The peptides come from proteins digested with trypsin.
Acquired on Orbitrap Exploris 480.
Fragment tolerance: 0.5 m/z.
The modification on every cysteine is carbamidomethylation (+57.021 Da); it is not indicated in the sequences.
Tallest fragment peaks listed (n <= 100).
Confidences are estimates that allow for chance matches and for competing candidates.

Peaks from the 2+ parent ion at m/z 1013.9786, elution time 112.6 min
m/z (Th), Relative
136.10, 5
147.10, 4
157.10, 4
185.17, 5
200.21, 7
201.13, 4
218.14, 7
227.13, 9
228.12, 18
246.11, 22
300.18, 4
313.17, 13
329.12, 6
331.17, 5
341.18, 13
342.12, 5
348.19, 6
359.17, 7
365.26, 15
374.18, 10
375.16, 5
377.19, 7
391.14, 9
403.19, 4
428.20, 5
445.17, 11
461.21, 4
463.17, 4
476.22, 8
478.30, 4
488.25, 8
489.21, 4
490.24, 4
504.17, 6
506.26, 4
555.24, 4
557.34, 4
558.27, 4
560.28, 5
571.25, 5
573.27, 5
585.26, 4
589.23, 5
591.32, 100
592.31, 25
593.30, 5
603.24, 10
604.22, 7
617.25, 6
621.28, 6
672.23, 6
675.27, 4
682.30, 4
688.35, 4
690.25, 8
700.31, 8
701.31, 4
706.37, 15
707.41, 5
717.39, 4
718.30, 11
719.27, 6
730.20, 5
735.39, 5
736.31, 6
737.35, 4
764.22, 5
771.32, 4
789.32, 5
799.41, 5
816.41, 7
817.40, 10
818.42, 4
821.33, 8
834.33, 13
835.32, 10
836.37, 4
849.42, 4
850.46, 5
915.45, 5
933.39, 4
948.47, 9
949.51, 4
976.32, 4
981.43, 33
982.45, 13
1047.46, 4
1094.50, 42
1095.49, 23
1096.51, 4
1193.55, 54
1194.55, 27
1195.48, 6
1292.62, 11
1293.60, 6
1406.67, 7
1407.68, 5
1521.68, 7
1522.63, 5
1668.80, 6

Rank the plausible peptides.
SGTLFDNVVICDDPEFAK (prob. 0.99)

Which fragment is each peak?
* 591.32 = y(5)
* 1193.55 = y(10)
* 1094.50 = y(9)
* 981.43 = y(8)
* 1194.55 = y(10) iso1
* 592.31 = y(5) iso1
* 1095.49 = y(9) iso1
* 246.11 = b(3)
* 228.12 = b(3)-H2O
* 706.37 = y(6)
* 365.26 = y(3)
* 982.45 = y(8) iso1
* 834.33 = b(8)
* 341.18 = b(4)-H2O
* 718.30 = b(7)-NH3
* 1292.62 = y(11)
* 817.40 = b(8)-NH3
* 603.24 = b(6)-H2O
* 476.22 = y(4)-H2O
* 488.25 = b(5)-H2O
* 821.33 = y(7)
* 1521.68 = y(13)
* 1406.67 = y(12)
* 359.17 = b(4)
* 200.21 = y(2)-H2O
* 816.41 = b(8)-H2O
* 621.28 = b(6)
* 348.19 = y(3)-NH3
* 719.27 = b(7)-NH3 iso1
* 1668.80 = y(14)
* 573.27 = y(5)-H2O
* 1522.63 = y(13) iso1
* 1407.68 = y(12) iso1
* 735.39 = b(7)
* 331.17 = a(4)
* 915.45 = b(9)-H2O
* 688.35 = y(6)-H2O
* 147.10 = y(1)
* 933.39 = b(9)
* 717.39 = b(7)-H2O
* 818.42 = b(8)-NH3 iso1
* 506.26 = b(5)
* 478.30 = a(5)